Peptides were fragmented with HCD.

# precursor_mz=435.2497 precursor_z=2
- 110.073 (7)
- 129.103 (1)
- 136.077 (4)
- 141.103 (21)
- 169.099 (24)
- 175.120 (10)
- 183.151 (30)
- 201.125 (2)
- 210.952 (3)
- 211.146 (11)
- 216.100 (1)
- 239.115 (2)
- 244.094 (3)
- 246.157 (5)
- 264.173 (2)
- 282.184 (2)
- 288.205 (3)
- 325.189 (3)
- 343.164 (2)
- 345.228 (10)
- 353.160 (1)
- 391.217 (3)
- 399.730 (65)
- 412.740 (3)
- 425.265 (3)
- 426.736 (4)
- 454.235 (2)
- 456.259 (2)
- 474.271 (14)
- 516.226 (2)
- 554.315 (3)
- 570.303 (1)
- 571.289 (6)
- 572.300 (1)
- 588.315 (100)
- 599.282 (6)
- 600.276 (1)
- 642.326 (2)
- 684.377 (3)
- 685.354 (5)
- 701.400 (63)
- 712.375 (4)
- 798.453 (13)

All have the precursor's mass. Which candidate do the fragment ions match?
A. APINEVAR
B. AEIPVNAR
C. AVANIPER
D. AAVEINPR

The answer is A, APINEVAR.

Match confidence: 99%
Marked peaks:
588.32 → y5
399.73 → y7++
701.40 → y6
183.15 → internal PI-CO
169.10 → b2
141.10 → a2
474.27 → y4
798.45 → y7
211.15 → internal PI
175.12 → y1
345.23 → y3
571.29 → y5-NH3
246.16 → y2
426.74 → precursor-NH3++
325.19 → internal PIN
391.22 → y7-NH3++
244.09 → internal NE
684.38 → y6-NH3
343.16 → internal NEV
454.24 → internal PINE
282.18 → b3
264.17 → b3-H2O
456.26 → y4-H2O
216.10 → internal NE-CO
570.30 → y5-H2O